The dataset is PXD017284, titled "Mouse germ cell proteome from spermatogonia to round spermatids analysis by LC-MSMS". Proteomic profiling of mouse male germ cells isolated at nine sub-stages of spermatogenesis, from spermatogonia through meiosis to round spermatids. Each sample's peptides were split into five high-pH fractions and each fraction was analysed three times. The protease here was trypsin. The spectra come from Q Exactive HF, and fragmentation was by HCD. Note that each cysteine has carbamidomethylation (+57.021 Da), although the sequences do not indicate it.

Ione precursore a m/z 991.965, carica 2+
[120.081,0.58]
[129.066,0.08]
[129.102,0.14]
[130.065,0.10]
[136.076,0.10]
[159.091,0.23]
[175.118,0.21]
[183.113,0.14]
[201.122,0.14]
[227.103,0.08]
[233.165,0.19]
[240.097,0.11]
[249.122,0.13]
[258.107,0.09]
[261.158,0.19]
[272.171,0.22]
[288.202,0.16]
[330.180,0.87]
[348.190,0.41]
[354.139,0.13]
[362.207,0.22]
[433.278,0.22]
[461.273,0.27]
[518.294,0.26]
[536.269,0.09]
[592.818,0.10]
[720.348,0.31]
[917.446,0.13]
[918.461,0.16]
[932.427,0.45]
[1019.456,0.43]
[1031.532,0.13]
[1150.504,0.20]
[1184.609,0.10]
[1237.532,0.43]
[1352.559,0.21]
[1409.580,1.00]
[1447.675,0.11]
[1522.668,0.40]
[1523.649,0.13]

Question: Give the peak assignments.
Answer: {"y1 +R": 175.118, "y2 +L": 288.202, "y4 +TE": 518.294, "y6 +SD": 720.348, "y8 +PD": 932.427, "y9 +S": 1019.456, "y10 +M": 1150.504, "y11 +S": 1237.532, "y12 +D": 1352.559, "y13 +G": 1409.580, "y14 +I": 1522.668, "b2 +VT": 201.122, "b3 +F": 348.190, "b4 +L": 461.273, "b2-H2O": 183.113, "b3-H2O": 330.180, "a4": 433.278, "int(FL-CO)": 233.165, "int(TF)": 249.122, "int(FL)": 261.158, "int(TFL)": 362.207, "Imm-F": 120.081}

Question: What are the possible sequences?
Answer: VTFLIGDSMSPDSDTELR
How sure: 99%
Runners-up: nothing close

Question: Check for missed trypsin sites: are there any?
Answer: No missed cleavages.

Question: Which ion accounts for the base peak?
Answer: The signal at m/z 1409.580 corresponds to y13, namely the last 13 residues (GDSMSPDSDTELR), charge 1+.

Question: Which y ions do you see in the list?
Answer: y1, y2, y4, y6, y8, y9, y10, y11, y12, y13 and y14.

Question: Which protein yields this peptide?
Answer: Folliculin-interacting protein 1 (Fnip1, Q68FD7), residues 751 to 768.